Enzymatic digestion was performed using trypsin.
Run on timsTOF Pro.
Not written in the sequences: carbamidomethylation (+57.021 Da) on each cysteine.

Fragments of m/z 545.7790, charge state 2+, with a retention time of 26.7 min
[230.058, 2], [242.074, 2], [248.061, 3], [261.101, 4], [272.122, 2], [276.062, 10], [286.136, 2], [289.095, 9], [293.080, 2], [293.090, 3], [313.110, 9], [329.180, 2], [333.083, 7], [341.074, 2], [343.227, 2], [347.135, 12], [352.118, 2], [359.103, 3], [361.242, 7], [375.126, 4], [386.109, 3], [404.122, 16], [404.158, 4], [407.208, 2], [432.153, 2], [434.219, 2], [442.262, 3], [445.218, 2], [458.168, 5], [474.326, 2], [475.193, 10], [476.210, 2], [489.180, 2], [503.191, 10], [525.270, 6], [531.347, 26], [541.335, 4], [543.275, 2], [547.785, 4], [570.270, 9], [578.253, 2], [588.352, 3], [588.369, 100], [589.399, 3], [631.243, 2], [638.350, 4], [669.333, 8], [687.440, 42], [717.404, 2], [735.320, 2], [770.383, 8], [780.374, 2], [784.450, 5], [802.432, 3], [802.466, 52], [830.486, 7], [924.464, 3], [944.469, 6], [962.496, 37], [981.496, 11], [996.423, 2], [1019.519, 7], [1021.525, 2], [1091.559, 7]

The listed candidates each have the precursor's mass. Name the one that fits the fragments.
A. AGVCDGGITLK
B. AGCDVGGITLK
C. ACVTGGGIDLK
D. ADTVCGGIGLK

Option B: AGCDVGGITLK.

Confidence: near certain
Fragment ions:
a3: 261.101
internal-DVG: 272.122
internal-CD: 276.062
b3: 289.095
internal-GGIT: 329.180
internal-GCD: 333.083
y3: 361.242
b4-18: 386.109
b4: 404.122
internal-GCDV: 432.153
y4: 474.326
a5: 475.193
b5: 503.191
y5: 531.347
y6: 588.369
y7: 687.440
y8-18: 784.450
y8: 802.466
y9: 962.496
y10: 1019.519